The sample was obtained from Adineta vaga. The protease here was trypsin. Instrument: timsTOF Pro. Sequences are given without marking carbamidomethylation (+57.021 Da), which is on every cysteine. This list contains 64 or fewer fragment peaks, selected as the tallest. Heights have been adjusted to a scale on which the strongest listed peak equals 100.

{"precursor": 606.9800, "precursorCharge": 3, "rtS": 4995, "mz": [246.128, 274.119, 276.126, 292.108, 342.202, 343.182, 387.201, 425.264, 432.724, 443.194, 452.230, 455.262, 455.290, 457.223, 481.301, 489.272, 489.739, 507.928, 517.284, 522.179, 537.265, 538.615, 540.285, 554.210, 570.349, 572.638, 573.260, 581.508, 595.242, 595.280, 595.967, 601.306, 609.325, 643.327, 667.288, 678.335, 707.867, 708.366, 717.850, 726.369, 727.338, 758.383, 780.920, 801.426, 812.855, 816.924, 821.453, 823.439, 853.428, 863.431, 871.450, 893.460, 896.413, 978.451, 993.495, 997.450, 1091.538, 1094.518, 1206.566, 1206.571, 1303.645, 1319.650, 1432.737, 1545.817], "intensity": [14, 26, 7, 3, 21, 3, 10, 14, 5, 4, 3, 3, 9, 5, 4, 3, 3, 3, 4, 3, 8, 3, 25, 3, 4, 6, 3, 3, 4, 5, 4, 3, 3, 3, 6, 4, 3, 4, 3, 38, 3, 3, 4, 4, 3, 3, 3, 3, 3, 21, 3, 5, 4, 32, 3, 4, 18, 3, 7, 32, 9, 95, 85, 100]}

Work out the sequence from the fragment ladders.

Precursor m/z = 606.9800, charge = 3+, neutral mass = 1817.918 Da.

The y-ion series, read from the C-terminus, with a start of 19.018 (water plus a proton):
y? 425.264: +406.246 = a gap that this step does not resolve
y? 540.285: +115.021 = D
y? 726.369: +186.084 = W
y? 863.431: +137.062 = H
y? 978.451: +115.020 = D
y? 1091.538: +113.087 = L/I
y? 1206.566: +115.028 = D
y? 1319.650: +113.084 = L/I
y? 1432.737: +113.087 = L/I
y? 1545.817: +113.080 = L/I
How far from the last y ion to MH+? 273.11 = maybe C(+57.02) + L/I, or S + W; order not shown

b series, read from the N-terminus, starting from a proton (1.007):
b2 274.119: +273.112 = maybe C(+57.02) + L/I, or S + W; order not shown
b3 387.201: +113.082 = L/I

Partial sequence: [273.112 Da]LLLDLDHWD[406.246 Da]. Leu and Ile weigh the same, so both are written L.

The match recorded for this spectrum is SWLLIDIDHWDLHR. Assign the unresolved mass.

SW accounts for the 273.112 gap (calc. 273.111).
LHR accounts for the 406.246 gap (calc. 406.244).
Calculated mass 1817.921 Da; observed 1817.918 Da.

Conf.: secure, 99%
Annotation:
246.128,a2
274.119,b2
342.202,internal-LID
387.201,b3
425.264,y3
455.290,internal-LLID
537.265,y8-H2O++
540.285,y4
595.280,y9-NH3++
601.306,prec-NH3+++
707.867,y11-H2O++
708.366,y5-H2O
726.369,y5
863.431,y6
978.451,y7
1091.538,y8
1206.566,y9
1319.650,y10
1432.737,y11
1545.817,y12